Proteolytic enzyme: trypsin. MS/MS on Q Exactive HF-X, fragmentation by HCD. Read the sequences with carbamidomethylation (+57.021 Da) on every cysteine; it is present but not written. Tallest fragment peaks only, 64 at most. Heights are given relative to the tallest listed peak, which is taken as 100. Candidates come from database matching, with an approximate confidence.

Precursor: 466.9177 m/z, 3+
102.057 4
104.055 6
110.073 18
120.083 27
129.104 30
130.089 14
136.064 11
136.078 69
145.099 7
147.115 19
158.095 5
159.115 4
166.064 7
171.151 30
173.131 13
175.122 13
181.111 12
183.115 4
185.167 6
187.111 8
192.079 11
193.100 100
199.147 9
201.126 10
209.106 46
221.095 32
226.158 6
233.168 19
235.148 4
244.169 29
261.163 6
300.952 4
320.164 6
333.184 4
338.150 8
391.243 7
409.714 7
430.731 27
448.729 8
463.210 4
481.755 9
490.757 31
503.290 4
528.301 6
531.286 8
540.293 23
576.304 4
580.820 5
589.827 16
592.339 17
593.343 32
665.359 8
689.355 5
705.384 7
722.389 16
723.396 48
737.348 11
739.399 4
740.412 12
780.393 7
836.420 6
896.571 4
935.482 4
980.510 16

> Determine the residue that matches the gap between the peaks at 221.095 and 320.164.
Peak-to-peak difference 99.069; matches valine (V), residue mass 99.068.

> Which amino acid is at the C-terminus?
That is lysine (K).

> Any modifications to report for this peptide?
No, none.

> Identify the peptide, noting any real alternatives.
GYVVSLDHHFPK
Est. probability: 99%
Other candidates: none close

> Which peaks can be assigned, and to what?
{"Imm-H": 110.073, "Imm-F": 120.083, "y1-H2O": 129.104, "y1-NH3": 130.089, "Imm-Y": 136.078, "y1": 147.115, "int VS-CO": 159.115, "int VV-CO": 171.151, "int SL-CO": 173.131, "int SL-H2O": 183.115, "int VS": 187.111, "a2": 193.100, "int VV": 199.147, "int SL": 201.126, "b2": 221.095, "y2-H2O": 226.158, "y2": 244.169, "b3": 320.164, "y5^2+": 333.184, "y3": 391.243, "y8-H2O^2+": 481.755, "y8^2+": 490.757, "y4": 528.301, "y9-H2O^2+": 531.286, "y9^2+": 540.293, "y10-H2O^2+": 580.820, "y10^2+": 589.827, "y5": 665.359, "y6": 780.393, "y8": 980.510}

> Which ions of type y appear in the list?
y1, y2, y3, y4, y5, y6, y8, y9 and y10.

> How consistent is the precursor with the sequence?
Calculation gives m/z 466.9103, hence an error of +15.8 ppm.

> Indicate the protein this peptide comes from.
UPF0637 protein RAK27_16230 (RAK27_16230, A0AAW9K660, Carnobacterium maltaromaticum), residues 132 to 143.